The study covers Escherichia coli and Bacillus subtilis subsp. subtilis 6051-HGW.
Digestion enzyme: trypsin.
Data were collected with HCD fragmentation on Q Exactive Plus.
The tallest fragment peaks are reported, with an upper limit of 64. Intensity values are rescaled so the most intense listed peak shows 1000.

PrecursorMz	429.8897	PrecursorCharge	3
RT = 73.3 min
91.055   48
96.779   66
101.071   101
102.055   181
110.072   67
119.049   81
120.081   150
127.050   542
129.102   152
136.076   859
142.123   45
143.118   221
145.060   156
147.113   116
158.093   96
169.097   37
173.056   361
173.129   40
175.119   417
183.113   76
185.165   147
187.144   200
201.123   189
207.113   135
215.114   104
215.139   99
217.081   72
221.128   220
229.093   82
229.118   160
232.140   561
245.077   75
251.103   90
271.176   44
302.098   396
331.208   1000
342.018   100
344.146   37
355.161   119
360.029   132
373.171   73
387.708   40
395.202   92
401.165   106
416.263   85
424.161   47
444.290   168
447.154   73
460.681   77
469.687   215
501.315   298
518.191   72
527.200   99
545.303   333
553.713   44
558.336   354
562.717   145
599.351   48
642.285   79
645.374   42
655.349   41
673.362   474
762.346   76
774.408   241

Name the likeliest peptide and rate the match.
- GDEVLTN[Deamidated]GGLVGR: almost certain

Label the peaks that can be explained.
102.055 imm E, 145.060 a2, 158.093 y1-17, 173.056 b2, 175.119 y1, 187.144 internal LT-28, 201.123 internal EV-28, 215.114 y2-17, 215.139 internal LT, 217.081 internal TN[Deamidated], 229.118 internal EV, 232.140 y2, 245.077 internal DE, 302.098 b3, 331.208 y3, 344.146 internal DEV, 373.171 a4, 387.708 y8^2, 401.165 b4, 444.290 y4, 501.315 y5, 558.336 y6, 673.362 y7, 774.408 y8

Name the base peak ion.
m/z 331.208 represents y3, namely the last 3 residues (VGR), charge 1+.

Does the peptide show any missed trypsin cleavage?
The peptide contains none.

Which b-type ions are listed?
b2, b3 and b4.